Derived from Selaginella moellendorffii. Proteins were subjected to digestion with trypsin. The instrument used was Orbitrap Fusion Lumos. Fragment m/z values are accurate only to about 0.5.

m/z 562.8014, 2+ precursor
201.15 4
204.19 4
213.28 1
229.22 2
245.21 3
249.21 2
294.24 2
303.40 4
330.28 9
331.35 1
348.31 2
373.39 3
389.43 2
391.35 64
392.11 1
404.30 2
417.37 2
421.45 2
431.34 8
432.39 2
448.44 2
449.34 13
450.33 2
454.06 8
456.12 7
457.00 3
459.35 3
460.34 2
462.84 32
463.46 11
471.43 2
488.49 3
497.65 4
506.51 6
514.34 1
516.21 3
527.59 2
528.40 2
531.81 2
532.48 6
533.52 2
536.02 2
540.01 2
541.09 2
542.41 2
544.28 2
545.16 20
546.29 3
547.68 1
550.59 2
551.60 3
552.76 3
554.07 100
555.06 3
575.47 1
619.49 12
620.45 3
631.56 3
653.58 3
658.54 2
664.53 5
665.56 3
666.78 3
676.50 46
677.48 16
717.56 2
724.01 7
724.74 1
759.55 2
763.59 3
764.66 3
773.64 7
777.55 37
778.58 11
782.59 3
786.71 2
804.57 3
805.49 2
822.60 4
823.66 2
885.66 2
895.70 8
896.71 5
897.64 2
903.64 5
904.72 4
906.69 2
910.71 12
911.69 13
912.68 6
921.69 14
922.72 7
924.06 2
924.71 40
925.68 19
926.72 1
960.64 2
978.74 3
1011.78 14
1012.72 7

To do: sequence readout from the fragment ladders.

The neutral mass is 1123.588 Da for the 2+ precursor at m/z 562.8014.

y ions, from the C-terminus, starting at water plus a proton (19.018):
y2 204.19: +185.17 = a gap (could be A + N, or G + K/Q, in either order)
y3 303.40: +99.21 = V
y5 532.48: +229.08 = a gap (could be D + N, or K/Q + T, in either order)
y6 619.49: +87.01 = S
y7 676.50: +57.01 = G
y8 777.55: +101.05 = T
y9 924.71: +147.16 = F
y10 1011.78: +87.07 = S
Delta mass, final y ion to intact peptide (MH+): 112.82 = L/I

b series from the N-terminal end, starting value H+ (1.007):
b2 201.15: +200.14 = a gap (could be A + E, or C + P, or L/I + S, or T + V, in either order)
b4 449.34: +248.19 = a gap (could be F + T, or M(+15.99) + T, in either order)
b? 822.60: +373.26 = a gap, left open
b? 921.69: +99.09 = V
b? 978.74: +57.05 = G
The last b ion falls 127.84 short of MH+ minus water, which corresponds to K/Q

So far the sequence reads LSFTGS[229.08 Da]VG(K/Q), with masses in place of the unread parts. Each L may be isoleucine.

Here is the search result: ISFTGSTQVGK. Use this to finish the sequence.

TQ accounts for the 229.08 gap (calc. 229.106).
The whole peptide comes to 1123.587 Da, against 1123.588 measured.

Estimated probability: 99%
Assigned peaks: y2 = 204.19 | y3 = 303.40 | y5 = 532.48 | y6 = 619.49 | y7 = 676.50 | y8 = 777.55 | y9 = 924.71 | y9++ = 462.84 | y10 = 1011.78 | b2 = 201.15 | b4 = 449.34 | b8 = 822.60 | b9 = 921.69 | b10 = 978.74 | y9-H2O = 906.69 | b3-H2O = 330.28 | b8-H2O = 804.57 | b9-H2O = 903.64 | a4 = 421.45 | b4-H2O or y4 = 431.34 | precursor-H2O++ = 554.07 | b4 13C = 450.33 | y5 13C = 533.52 | y6 13C = 620.45 | y7 13C = 677.48 | y8 13C = 778.58 | b8 13C = 823.66 | b9 13C = 922.72 | y9 13C = 925.68 | y10 13C = 1012.72